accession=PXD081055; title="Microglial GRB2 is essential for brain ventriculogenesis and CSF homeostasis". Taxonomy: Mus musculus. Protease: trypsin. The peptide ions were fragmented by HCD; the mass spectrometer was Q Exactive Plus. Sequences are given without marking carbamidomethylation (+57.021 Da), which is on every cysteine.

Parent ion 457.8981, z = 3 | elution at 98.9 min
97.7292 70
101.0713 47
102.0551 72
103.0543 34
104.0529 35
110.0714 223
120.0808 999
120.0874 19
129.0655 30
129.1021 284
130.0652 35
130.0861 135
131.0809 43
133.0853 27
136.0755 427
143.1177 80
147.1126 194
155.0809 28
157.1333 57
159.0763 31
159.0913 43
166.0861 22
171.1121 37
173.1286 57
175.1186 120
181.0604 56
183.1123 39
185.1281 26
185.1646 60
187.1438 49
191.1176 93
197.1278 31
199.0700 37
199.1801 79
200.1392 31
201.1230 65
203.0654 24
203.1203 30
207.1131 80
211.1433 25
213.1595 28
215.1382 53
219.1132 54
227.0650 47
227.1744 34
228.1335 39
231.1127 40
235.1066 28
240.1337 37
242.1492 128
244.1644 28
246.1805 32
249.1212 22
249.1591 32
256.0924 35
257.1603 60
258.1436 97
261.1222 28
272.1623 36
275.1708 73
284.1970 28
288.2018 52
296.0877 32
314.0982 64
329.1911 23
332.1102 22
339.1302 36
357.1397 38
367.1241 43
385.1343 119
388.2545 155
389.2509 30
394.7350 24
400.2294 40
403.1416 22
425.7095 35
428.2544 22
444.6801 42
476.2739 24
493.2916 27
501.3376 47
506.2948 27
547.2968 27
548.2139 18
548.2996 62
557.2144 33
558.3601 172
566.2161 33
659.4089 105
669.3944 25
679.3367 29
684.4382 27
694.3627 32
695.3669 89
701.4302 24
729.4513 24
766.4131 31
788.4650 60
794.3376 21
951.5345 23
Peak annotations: [(147.1126, "y1 +K"), (275.1708, "y2 +Q"), (388.2545, "y3 +L"), (501.3376, "y4 +I"), (558.3601, "y5 +G"), (659.4089, "y6 +T"), (332.1102, "b3 +EDS"), (403.1416, "b4 +A"), (566.2161, "b5 +Y"), (129.1021, "y1-H2O"), (130.0861, "y1-NH3"), (257.1603, "y2-H2O"), (258.1436, "y2-NH3"), (788.4650, "y7-H2O"), (394.7350, "y7-H2O^2"), (951.5345, "y8-H2O"), (476.2739, "y8-H2O^2"), (227.0650, "b2-H2O"), (314.0982, "b3-H2O"), (385.1343, "b4-H2O"), (102.0551, "a1"), (131.0809, "internal-SA-CO"), (143.1177, "internal-GI-CO"), (159.0763, "internal-SA"), (171.1121, "internal-GI"), (199.1801, "internal-IL-CO"), (203.0654, "internal-DS"), (207.1131, "internal-AY-CO"), (227.1744, "internal-IL"), (231.1127, "internal-FT-H2O"), (235.1066, "internal-AY"), (242.1492, "internal-LQ"), (249.1212, "internal-FT"), (272.1623, "internal-TGI"), (284.1970, "internal-GIL"), (101.0713, "Q immonium"), (120.0808, "F immonium"), (136.0755, "Y immonium")]
First choice: EDSAYFTGILQK
How sure: very high, 99%
Modified residues: none
Elemental formula: C62H94N14O21
Calculated mass: 1370.6718 Da
Error: +0.5 ppm
Cleavages seen: 9 of 11
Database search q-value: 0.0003
From protein: Reticulon-1 (Rtn1, Q8K0T0)
Order not shown by the fragments: E1-S3